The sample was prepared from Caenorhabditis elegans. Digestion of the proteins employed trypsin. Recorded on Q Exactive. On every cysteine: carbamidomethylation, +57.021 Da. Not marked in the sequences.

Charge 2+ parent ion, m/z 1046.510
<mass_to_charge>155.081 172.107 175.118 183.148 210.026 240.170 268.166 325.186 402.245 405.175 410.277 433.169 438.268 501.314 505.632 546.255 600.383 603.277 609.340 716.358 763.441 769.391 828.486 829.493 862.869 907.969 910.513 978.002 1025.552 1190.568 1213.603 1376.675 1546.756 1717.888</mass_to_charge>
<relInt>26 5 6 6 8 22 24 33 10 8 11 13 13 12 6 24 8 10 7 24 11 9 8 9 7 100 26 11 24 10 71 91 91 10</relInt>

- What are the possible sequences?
  YDPGIGIYGMDFYVVLNR - firm

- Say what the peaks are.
  1376.675 y11
1213.603 y10
325.186 int(PGIG)
910.513 y7
155.081 int(PG)
716.358 b7
546.255 b5
268.166 int(PGI)
433.169 b4
438.268 int(PGIGI)
501.314 y4
763.441 y6
402.245 y3
603.277 b6
405.175 a4
600.383 y5
175.118 y1